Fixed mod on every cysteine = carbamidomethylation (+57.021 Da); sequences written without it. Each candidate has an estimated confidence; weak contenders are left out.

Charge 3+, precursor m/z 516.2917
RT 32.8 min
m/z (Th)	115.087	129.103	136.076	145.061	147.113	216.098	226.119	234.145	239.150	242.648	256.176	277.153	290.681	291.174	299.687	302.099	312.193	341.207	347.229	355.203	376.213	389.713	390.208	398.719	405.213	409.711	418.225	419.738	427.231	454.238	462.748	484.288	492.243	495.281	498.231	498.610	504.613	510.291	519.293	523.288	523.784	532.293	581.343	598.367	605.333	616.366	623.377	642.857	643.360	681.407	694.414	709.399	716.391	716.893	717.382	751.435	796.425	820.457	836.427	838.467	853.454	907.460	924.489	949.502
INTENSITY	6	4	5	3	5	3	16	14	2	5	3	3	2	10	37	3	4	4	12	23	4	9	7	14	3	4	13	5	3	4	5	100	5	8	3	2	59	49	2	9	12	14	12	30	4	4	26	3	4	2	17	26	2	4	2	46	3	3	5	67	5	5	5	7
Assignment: VRLDPQSGALYISK (99%)
PTMs: none; Mass error: +1.1 ppm; Bond coverage: 11 of 13; Precursor neutral mass: 1545.853 Da
Assignments: y1-H2O at 129.103, Y immonium at 136.076, SG internal at 145.061, y1 at 147.113, QS internal at 216.098, PQ internal at 226.119, y2 at 234.145, b2-NH3 at 239.150, b4²⁺ at 242.648, b2 at 256.176, LY internal at 277.153, b5²⁺ at 291.174, y5²⁺ at 312.193, y3 at 347.229, b6²⁺ at 355.203, b7-H2O²⁺ at 389.713, b7-NH3²⁺ at 390.208, b7²⁺ at 398.719, GALY internal at 405.213, b8-H2O²⁺ at 418.225, y8²⁺ at 419.738, b8²⁺ at 427.231, b9-NH3²⁺ at 454.238, b9²⁺ at 462.748, b4 at 484.288, y4 at 510.291, b10²⁺ at 519.293, y10-H2O²⁺ at 523.288, y10-NH3²⁺ at 523.784, y10²⁺ at 532.293, b5 at 581.343, y5 at 623.377, a6 at 681.407, y6 at 694.414, b6 at 709.399, y7 at 751.435, b7 at 796.425, y8-H2O at 820.457, b8-NH3 at 836.427, y8 at 838.467, b8 at 853.454, b9-NH3 at 907.460, b9 at 924.489, y9-NH3 at 949.502

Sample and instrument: Sample details: run type: standard. Which fragmentation method? HCD. Sample: chemically synthesised peptides.